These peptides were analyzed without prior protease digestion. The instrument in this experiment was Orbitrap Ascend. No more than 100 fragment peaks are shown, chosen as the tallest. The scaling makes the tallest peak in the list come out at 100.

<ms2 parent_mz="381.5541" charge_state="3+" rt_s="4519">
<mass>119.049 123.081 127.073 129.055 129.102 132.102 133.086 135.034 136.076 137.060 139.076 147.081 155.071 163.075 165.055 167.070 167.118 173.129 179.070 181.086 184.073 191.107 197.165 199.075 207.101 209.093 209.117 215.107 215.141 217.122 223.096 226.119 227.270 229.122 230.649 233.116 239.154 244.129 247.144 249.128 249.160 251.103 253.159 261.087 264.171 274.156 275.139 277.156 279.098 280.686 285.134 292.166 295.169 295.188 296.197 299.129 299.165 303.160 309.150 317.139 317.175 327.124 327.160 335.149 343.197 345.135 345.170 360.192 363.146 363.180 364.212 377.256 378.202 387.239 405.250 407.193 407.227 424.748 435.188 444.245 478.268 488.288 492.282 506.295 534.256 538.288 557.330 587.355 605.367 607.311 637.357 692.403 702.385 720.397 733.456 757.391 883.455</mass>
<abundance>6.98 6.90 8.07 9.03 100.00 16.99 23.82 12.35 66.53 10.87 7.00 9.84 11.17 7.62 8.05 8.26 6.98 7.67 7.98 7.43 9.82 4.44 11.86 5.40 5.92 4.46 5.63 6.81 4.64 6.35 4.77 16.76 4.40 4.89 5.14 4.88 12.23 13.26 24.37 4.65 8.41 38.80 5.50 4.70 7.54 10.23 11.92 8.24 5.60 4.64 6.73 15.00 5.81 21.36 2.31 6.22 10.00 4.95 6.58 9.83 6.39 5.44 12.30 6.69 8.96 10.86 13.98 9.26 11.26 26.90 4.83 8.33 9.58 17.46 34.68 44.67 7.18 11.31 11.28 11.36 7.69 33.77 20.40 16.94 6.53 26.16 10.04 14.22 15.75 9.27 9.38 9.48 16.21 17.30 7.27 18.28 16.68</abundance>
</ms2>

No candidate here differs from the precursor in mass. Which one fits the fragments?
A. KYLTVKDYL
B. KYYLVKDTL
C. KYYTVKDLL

Select A (KYLTVKDYL).

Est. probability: 0.99
Marked peaks:
y1	132.102
imm. Y	136.076
a2	264.171
b2-H2O	274.156
b2-NH3	275.139
y2-H2O	277.156
b2	292.166
y2	295.169
int VKD	343.197
int YLT-H2O	360.192
a3	377.256
int YLT	378.202
b3-H2O	387.239
b3	405.250
int KDY	407.193
b7++	424.748
int TVKD	444.245
b4-H2O	488.288
b4	506.295
y4	538.288
b5-H2O	587.355
b5	605.367
y5	637.357
y6-H2O	720.397
b6	733.456